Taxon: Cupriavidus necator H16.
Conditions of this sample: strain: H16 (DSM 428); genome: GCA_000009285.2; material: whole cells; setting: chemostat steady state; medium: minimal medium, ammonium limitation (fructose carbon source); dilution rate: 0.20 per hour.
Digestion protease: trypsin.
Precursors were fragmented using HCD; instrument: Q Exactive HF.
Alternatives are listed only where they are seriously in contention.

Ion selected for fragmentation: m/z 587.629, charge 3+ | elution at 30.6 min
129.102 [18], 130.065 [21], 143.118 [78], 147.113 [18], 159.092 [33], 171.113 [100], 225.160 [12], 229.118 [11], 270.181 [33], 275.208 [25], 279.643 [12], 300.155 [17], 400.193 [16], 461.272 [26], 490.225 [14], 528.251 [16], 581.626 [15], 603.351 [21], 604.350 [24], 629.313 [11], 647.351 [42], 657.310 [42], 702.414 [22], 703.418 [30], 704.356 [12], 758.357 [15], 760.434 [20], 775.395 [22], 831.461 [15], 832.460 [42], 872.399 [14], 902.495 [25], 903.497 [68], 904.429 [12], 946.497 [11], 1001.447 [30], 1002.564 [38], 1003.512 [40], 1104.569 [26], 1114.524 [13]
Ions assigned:
657.31	b5
647.35	y5
1003.51	y9
159.09	W immonium
1001.45	b9
461.27	y4
1104.57	y10
275.21	y2
760.43	y6
129.10	y1-H2O
147.11	y1
300.16	internal GEL
400.19	b3
581.63	p-H2O^3
758.36	b6
872.40	b8
1114.52	b10
629.31	a5
946.50	y8
Candidates, best first:
1. RENWATGGELWADKK [99%]
Modified residues: none; Theoretical neutral mass: 1759.8642 Da; Intensity explained: 41%; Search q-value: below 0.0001; Protein: Tautomerase (H16_A2763, Q0K829); Protein positions: 48-62; Species: Cupriavidus necator; Neutral mass: 1759.865 Da; Order taken from the database: R1-N3, W4-A5, A12-D13